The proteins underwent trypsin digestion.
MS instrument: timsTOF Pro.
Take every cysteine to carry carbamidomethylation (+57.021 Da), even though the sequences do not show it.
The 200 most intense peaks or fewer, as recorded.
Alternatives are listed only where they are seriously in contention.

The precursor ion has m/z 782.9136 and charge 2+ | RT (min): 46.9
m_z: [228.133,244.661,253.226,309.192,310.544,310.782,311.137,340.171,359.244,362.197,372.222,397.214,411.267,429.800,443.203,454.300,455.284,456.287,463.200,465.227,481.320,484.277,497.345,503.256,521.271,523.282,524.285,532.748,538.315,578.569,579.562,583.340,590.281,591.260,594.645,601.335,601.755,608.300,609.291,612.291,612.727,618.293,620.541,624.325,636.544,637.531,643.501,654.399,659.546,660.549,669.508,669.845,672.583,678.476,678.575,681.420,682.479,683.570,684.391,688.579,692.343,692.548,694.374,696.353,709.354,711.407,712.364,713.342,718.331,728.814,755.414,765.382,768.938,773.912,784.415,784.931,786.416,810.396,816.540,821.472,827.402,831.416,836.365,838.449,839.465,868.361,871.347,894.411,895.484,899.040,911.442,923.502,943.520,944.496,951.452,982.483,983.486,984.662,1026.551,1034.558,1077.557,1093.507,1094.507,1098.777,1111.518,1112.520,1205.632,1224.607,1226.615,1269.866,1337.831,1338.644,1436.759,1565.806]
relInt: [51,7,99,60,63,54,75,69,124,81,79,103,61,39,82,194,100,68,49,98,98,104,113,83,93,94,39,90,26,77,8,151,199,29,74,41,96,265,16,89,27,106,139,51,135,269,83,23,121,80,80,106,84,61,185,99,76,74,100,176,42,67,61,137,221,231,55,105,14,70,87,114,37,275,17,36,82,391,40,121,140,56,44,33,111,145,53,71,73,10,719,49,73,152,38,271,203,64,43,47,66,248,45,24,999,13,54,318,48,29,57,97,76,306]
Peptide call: GAVLLEATTTSPNYK, 99%
Calculated monoisotopic mass: 1563.8144 Da | Matched intensity: 39% | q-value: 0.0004 | Precursor neutral mass: 1563.813 Da | Residues whose order the peaks leave open: G1-A2, P12-K15
Fragment annotation: 228.133 is b3, 454.300 is b5, 455.284 is internal VLLE, 503.256 is y4-H2O, 521.271 is y4, 583.340 is b6, 608.300 is y5, 709.354 is y6, 773.912 is prec-H2O(2+), 810.396 is y7, 894.411 is y8-NH3, 911.442 is y8, 982.483 is y9, 983.486 is y9+i, 1026.551 is b11-H2O, 1093.507 is y10-H2O, 1094.507 is y10-H2O+i, 1111.518 is y10, 1112.520 is y10+i, 1224.607 is y11, 1436.759 is y13